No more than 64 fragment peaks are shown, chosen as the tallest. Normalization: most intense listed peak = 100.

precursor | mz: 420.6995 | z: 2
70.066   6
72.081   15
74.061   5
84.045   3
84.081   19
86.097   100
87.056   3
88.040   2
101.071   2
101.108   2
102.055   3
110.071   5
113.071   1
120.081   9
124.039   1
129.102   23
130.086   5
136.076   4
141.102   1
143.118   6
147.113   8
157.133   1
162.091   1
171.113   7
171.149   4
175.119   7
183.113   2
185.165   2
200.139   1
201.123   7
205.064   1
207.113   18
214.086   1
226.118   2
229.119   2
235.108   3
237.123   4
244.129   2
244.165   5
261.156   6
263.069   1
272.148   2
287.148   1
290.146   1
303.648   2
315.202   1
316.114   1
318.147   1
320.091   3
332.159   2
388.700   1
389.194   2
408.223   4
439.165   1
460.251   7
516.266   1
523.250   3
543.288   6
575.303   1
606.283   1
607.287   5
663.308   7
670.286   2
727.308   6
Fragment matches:
147.113 → y(1)+ +K
261.156 → y(2)+ +N
408.223 → y(3)+ +F
523.250 → y(4)+ +D
670.286 → y(5)+ +M(ox)
727.308 → y(6)+ +G
171.113 → b(2)+ +LG
318.147 → b(3)+ +M(ox)
129.102 → y(1)-H2O+
130.086 → y(1)-NH3+
244.129 → y(2)-NH3+
606.283 → y(5)-CH4SO+
663.308 → y(6)-CH4SO+
143.118 → a(2)+
388.700 → p-CH4SO++
205.064 → internal GM(ox)
263.069 → internal M(ox)D
320.091 → internal GM(ox)D
84.081 → imm. K-NH3
86.097 → imm. L/I
87.056 → imm. N
88.040 → imm. D
101.108 → imm. K
120.081 → imm. F
Interpretation: LGM(ox)DFNK
Probability: 0.99
Modified residues: oxidation on M3; Elemental formula: C36H57N9O12S; Calculated monoisotopic mass: 839.3847 Da; Residues whose order the peaks leave open: none

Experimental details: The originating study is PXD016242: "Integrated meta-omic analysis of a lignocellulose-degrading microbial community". Protease: trypsin. Data were collected with HCD fragmentation on Q Exactive.